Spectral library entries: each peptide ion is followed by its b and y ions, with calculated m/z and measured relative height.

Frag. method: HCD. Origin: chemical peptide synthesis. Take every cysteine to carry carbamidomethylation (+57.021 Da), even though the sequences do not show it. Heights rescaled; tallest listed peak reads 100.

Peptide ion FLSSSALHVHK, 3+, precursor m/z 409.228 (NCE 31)
147.113 <44> y1
261.160 <26> b2
284.172 <46> y2
317.195 <5> y5^2
348.192 <3> b3
352.714 <8> y6^2
383.240 <16> y3
396.230 <37> y7^2
439.746 <40> y8^2
483.262 <100> y9^2
520.299 <36> y4
539.804 <15> y10^2
633.383 <27> y5
704.420 <19> y6
791.452 <36> y7
878.484 <18> y8
965.516 <10> y9

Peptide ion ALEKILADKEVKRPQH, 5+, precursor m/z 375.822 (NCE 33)
156.077 <100> y1
185.128 <17> b2
255.489 <2> y6^3
284.135 <1> y2
314.171 <2> b3
333.196 <6> y5^2
341.202 <6> y8^3
379.544 <6> y9^3
381.188 <17> y3
382.730 <18> y6^2
403.223 <14> y10^3
440.918 <8> y11^3
442.266 <3> b4
447.251 <10> y7^2
478.612 <1> y12^3
511.299 <30> y8^2
521.311 <1> y13^3
537.289 <16> y4
555.350 <7> b5
568.812 <21> y9^2
604.331 <34> y10^2
660.873 <26> y11^2
665.384 <27> y5
717.415 <11> y12^2
764.453 <24> y6
893.495 <22> y7
1021.590 <3> y8
1136.617 <2> y9
1207.654 <2> y10

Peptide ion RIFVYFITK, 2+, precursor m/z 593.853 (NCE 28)
147.113 <32> y1
248.160 <78> y2
270.192 <2> b2
340.200 <4> b5^2
361.245 <14> y3
413.734 <9> b6^2
470.276 <3> b7^2
508.313 <6> y4
516.329 <11> b4
520.800 <12> b8^2
671.376 <4> y5
679.393 <44> b5
826.461 <84> b6
917.513 <2> y7
939.545 <100> b7
1030.597 <6> y8
1040.593 <39> b8

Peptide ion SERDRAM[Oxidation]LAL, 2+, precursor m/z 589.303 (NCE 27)
132.102 <6> y1
203.139 <5> y2
217.082 <100> b2
431.695 <3> b7^2
481.266 <13> y8^2
488.210 <11> b4
523.756 <9> b9^2
690.397 <8> y6

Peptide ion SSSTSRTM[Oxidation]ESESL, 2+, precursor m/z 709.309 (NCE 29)
132.102 <23> y1
175.071 <21> b2
219.134 <100> y2
262.103 <2> b3
348.177 <5> y3
363.151 <2> b4
427.687 <2> b8^2
435.209 <5> y4
492.209 <10> b9^2
528.237 <1> y9^2
535.725 <13> b10^2
564.251 <3> y5
600.246 <22> b11^2
606.284 <14> b6
622.277 <3> y11^2
643.762 <23> b12^2
707.332 <7> b7
711.287 <2> y6
812.334 <2> y7
854.367 <16> b8
968.435 <4> y8
983.410 <33> b9
1055.467 <9> y9
1070.442 <23> b10
1156.515 <7> y10
1199.484 <63> b11
1243.547 <9> y11
1286.516 <10> b12

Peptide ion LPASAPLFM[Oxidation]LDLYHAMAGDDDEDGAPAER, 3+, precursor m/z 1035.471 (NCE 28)
175.119 <14> y1
211.144 <30> b2
282.181 <19> b3
369.213 <21> b4
440.250 <59> b5
472.251 <19> y4
600.310 <31> y6
650.387 <5> b7
715.337 <6> y7
828.831 <13> y16^2
844.380 <14> y8
894.447 <8> b16^2
929.965 <6> b17^2
958.476 <6> b18^2
966.905 <7> y18^2
1154.478 <10> y21^2
1228.012 <12> y22^2
1246.482 <15> y12
1317.519 <17> y13
1333.081 <100> y24^2
1368.599 <15> y25^2
1412.115 <19> y26^2

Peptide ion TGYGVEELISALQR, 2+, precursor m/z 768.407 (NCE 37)
159.076 <11> b2
175.119 <28> y1
303.178 <11> y2
322.140 <14> b3
379.161 <28> b4
416.262 <11> y3
478.230 <9> b5
487.299 <20> y4
574.331 <71> y5
607.272 <3> b6
687.415 <62> y6
736.315 <2> b7
800.499 <49> y7
849.399 <1> b8
929.541 <57> y8
1058.584 <100> y9
1157.652 <18> y10
1214.674 <45> y11
1377.737 <3> y12
1434.759 <1> y13

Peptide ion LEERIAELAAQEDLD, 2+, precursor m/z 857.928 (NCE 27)
134.045 <1> y1
243.134 <7> b2
247.129 <24> y2
362.156 <5> y3
372.177 <1> b3
421.224 <1> b7^2
477.766 <11> b8^2
491.198 <13> y4
513.285 <29> b9^2
528.278 <7> b4
548.803 <20> b10^2
612.833 <17> b11^2
619.257 <14> y5
641.362 <9> b5
677.354 <14> b12^2
690.294 <11> y6
712.399 <28> b6
734.868 <29> b13^2
761.331 <6> y7
791.410 <3> b14^2
841.441 <45> b7
874.415 <4> y8
954.525 <66> b8
1003.458 <1> y9
1025.563 <100> b9
1096.600 <72> b10
1224.658 <38> b11
1343.680 <2> y12
1353.701 <17> b12
1468.728 <25> b13
1472.723 <2> y13

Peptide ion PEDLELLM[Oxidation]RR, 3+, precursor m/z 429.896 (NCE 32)
166.114 <2> y2^2
175.119 <28> y1
227.103 <21> b2
296.173 <2> y4^2
331.220 <4> y2
342.130 <20> b3
352.715 <16> y5^2
417.237 <6> y6^2
455.214 <6> b4
473.779 <44> y7^2
478.255 <2> y3
531.292 <63> y8^2
557.284 <1> b9^2
584.256 <9> b5
591.340 <2> y4
595.814 <100> y9^2
697.340 <3> b6
704.424 <1> y5
833.466 <1> y6

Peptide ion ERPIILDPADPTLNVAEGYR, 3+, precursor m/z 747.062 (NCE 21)
175.119 <4> y1
286.151 <4> b2
338.182 <1> y2
361.732 <2> b6^2
395.204 <9> y3
404.701 <1> y7^2
419.245 <5> b7^2
461.243 <2> y8^2
467.771 <14> b8^2
496.288 <3> b4
503.290 <4> b9^2
524.246 <9> y4
560.293 <100> y10^2
560.803 <81> b10^2
595.283 <43> y5
617.807 <22> y11^2
659.854 <11> b12^2
694.352 <13> y6
701.852 <37> y13^2
716.396 <12> b13^2
722.456 <13> b6
759.365 <5> y14^2
773.417 <13> b14^2
808.395 <41> y7
822.951 <23> b15^2
837.483 <50> b7
858.470 <4> b16^2
921.479 <9> y8
922.991 <3> b17^2
951.502 <1> b18^2
977.518 <1> y18^2
1005.573 <15> b9
1022.527 <8> y9
1119.579 <43> y10
1120.600 <74> b10
1234.606 <10> y11
1305.643 <1> y12
1318.700 <3> b12
1402.696 <2> y13

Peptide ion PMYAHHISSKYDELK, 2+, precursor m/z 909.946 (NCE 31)
147.113 <11> y1
229.101 <31> b2
260.197 <25> y2
389.239 <8> y3
392.164 <39> b3
463.201 <27> b4
504.266 <6> y4
600.260 <57> b5
667.330 <10> y5
678.849 <10> y11^2
714.367 <7> y12^2
715.830 <24> b12^2
737.319 <47> b6
780.351 <39> b13^2
795.425 <6> y6
795.899 <51> y13^2
836.893 <100> b14^2
850.403 <41> b7
861.419 <9> y14^2
937.435 <11> b8
969.489 <54> y8
1082.573 <55> y9
1152.562 <8> b10
1219.632 <77> y10
1356.691 <35> y11
1430.652 <16> b12
1559.695 <11> b13

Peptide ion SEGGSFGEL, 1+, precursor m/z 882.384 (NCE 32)
132.102 <20> y1
217.082 <100> b2
261.145 <26> y2
274.103 <48> b3
318.166 <27> y3
418.157 <57> b5
465.234 <44> y4
565.225 <21> b6
622.247 <20> b7
751.289 <19> b8

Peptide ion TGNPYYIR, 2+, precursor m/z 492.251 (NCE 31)
159.076 <19> b2
175.119 <8> y1
273.119 <10> b3
288.203 <6> y2
307.668 <1> y4^2
356.195 <30> y5^2
370.172 <1> b4
413.216 <2> y6^2
451.266 <20> y3
614.330 <18> y4
711.382 <100> y5
825.425 <10> y6
882.447 <7> y7

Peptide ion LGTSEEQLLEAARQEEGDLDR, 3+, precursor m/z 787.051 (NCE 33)
171.113 <28> b2
175.119 <46> y1
272.160 <15> b3
290.146 <1> y2
359.193 <2> b4
403.230 <49> y3
488.235 <2> b5
559.265 <7> y9^2
575.278 <16> y5
594.784 <15> y10^2
617.278 <1> b6
630.302 <43> y11^2
694.824 <59> y12^2
704.321 <15> y6
745.336 <5> b7
751.366 <93> y13^2
807.908 <76> y14^2
833.364 <4> y7
858.420 <2> b8
871.937 <71> y15^2
936.458 <100> y16^2
961.422 <9> y8
1000.980 <63> y17^2
1035.503 <8> b19^2
1044.496 <86> y18^2
1095.019 <26> y19^2
1123.530 <64> y20^2